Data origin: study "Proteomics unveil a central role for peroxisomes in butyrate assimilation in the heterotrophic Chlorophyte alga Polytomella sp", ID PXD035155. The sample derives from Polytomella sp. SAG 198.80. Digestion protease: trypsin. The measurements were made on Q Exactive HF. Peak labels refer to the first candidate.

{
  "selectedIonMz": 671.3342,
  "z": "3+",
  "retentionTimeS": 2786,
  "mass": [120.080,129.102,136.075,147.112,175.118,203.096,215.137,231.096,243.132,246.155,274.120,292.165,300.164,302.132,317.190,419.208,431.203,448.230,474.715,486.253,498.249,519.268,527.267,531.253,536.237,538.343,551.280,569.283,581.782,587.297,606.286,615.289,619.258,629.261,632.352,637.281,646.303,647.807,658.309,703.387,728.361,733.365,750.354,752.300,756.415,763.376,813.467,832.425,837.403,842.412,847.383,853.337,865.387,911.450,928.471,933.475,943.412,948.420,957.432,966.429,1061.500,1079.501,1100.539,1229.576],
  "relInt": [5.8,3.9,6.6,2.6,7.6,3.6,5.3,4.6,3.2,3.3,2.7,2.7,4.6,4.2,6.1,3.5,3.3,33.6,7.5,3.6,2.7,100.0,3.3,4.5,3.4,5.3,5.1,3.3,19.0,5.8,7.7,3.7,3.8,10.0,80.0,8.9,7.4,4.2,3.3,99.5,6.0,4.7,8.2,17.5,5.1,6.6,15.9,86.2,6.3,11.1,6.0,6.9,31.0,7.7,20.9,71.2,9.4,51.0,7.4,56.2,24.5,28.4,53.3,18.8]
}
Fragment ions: y1 +R at 175.118, y2 +A at 246.155, y3 +A at 317.190, y4 +M at 448.230, y5 +A at 519.268, y6 +I at 632.352, y7 +A at 703.387, y8 +E at 832.425, y9 +T at 933.475, b5 at 637.281, b6 +D at 752.300, b7 +L at 865.387, b8 +T at 966.429, y3-NH3 at 300.164, y4-NH3 at 431.203, b7-H2O at 847.383, b8-H2O at 948.420, b8-H2O++ at 474.715, b9-H2O at 1061.500, b9-H2O++ at 531.253, b10-H2O++ at 581.782, b11-H2O++ at 646.303, int(LT) at 215.137, int(TE) at 231.096, int(AMA) at 274.120, int(YK) at 292.165, int(TEA) at 302.132, int(KEDL) at 486.253, immonium Y at 136.075
Shortlist:
- TDYKEDLTLTEAIAMAAR - 99%
Modifications: none
Molecular formula: C86H142N22O31S
Mass error: -6.2 ppm
Explained intensity: 72%
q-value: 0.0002
Residues whose order the peaks leave open: T1-E5